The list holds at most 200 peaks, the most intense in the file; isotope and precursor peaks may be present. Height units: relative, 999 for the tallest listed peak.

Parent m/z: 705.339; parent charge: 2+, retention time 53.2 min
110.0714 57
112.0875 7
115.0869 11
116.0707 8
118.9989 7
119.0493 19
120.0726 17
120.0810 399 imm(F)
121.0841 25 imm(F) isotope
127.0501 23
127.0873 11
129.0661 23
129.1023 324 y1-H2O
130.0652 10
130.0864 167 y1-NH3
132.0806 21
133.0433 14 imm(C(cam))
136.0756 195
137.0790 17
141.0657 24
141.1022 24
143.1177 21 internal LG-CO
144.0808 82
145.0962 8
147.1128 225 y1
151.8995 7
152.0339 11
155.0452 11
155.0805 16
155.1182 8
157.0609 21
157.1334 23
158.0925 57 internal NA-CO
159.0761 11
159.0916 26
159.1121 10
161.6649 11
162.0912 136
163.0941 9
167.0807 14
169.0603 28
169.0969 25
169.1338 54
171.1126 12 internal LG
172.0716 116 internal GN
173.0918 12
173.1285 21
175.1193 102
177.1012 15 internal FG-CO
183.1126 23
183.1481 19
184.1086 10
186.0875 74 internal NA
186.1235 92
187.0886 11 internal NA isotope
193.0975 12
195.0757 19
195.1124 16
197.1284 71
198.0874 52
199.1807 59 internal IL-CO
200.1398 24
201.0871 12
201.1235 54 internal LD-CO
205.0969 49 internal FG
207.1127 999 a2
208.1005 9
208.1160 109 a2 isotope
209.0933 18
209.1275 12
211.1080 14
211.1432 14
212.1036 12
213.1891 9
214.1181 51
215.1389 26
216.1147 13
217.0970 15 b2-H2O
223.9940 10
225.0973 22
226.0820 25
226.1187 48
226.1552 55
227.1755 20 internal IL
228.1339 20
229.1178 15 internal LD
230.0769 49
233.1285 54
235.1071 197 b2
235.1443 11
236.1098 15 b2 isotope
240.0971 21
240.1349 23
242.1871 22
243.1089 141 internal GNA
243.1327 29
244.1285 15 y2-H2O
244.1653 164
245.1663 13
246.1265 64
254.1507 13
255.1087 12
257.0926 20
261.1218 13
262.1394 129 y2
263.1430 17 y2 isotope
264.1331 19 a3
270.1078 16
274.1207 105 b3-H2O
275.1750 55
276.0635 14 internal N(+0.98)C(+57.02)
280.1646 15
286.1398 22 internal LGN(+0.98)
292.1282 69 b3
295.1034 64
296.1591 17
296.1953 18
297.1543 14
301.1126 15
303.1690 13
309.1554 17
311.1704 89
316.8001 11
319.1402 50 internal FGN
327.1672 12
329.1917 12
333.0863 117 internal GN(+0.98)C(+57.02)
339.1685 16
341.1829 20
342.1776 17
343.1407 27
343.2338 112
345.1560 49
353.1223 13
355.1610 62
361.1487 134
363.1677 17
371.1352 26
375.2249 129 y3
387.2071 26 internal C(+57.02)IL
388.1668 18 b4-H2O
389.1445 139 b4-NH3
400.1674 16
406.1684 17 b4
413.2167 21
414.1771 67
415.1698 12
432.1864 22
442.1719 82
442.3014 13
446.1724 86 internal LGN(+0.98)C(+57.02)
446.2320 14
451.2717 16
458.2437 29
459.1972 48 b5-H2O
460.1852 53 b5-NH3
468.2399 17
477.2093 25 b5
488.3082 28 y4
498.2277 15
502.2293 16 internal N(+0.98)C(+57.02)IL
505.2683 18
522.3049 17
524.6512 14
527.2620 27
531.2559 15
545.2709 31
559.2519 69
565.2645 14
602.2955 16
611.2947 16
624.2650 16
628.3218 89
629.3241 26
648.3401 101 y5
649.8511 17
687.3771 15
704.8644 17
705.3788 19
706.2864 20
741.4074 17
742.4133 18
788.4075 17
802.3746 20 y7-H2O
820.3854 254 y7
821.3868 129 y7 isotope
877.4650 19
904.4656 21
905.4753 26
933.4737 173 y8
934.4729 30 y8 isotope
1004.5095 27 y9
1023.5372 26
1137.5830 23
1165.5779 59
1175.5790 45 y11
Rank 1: SFGNALGN(+0.98)C(+57.02)ILDK
Reliability: 0.98
Other candidates: n/a
Mods: deamidation on N8 and carbamidomethylation on C9
Chemical formula: C60H96N16O21S
Monoisotopic mass: 1408.6657 Da
Backbone bonds with an ion: 10 of 12
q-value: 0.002
Source protein: DNA repair protein RAD52 homolog (RAD52, P43351)
Protein positions: 157-169
Species: Homo sapiens
Stretches of unproven order: S1-F2, G7-N8

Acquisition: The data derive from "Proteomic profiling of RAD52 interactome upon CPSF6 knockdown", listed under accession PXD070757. Origin (species): Homo sapiens. Recorded for this sample: strain: HEK293T; material: cells; genotype: control shRNA; treatment: RAD52-FLAG bait; extract: anti-FLAG immunoprecipitation. Proteolytic enzyme: trypsin. The instrument in this experiment was Q Exactive; ions were fragmented by HCD.